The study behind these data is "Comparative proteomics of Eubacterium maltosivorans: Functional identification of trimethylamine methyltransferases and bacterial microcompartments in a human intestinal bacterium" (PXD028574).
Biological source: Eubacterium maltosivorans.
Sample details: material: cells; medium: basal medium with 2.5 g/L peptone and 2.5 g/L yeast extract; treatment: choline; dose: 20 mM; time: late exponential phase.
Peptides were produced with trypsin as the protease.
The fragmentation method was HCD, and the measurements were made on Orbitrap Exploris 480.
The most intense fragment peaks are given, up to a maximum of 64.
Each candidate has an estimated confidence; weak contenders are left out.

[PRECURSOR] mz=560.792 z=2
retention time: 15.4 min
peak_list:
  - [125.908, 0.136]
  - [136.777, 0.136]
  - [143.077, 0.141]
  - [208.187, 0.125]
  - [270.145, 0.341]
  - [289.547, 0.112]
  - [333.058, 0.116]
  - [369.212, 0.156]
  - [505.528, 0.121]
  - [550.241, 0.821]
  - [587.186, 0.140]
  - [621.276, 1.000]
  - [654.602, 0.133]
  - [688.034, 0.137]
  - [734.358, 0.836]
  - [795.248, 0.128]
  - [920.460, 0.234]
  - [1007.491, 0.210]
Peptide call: ISSVLAGGSCRA, probability 90%
Modifications: none; Formula: C45H81N15O16S; Monoisotopic mass: 1119.5706 Da; Cleavages seen: 5 of 11; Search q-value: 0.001
Ions assigned: 270.15 -> b3-H2O; 369.21 -> b4-H2O; 550.24 -> y6; 621.28 -> y7; 734.36 -> y8; 920.46 -> y10; 1007.49 -> y11